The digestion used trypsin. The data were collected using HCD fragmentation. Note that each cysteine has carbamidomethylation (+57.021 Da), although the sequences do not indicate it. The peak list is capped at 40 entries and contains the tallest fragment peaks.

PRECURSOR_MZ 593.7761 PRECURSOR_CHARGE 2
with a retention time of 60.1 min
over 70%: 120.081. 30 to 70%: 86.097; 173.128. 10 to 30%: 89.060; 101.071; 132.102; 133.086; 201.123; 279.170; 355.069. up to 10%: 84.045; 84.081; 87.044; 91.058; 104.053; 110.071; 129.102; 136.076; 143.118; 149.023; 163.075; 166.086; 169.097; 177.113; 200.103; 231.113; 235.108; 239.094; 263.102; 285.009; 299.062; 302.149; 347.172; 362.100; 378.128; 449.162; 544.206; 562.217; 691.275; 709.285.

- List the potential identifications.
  {"TVMDDFAQFL": 0.99}

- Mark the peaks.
  Imm-Q-NH3 (84.045), Imm-L/I (86.097), Imm-Q (101.071), Imm-M (104.053), Imm-F (120.081), y(1) (132.102), a(2) (173.128), int. AQ (200.103), b(2) (201.123), int. DF-CO (235.108), int. DF (263.102), y(2) (279.170), int. FAQ (347.172), int. MDD (362.100), int. DDF (378.128), int. DDFA (449.162), b(5)-H2O (544.206), b(5) (562.217), b(6)-H2O (691.275), b(6) (709.285)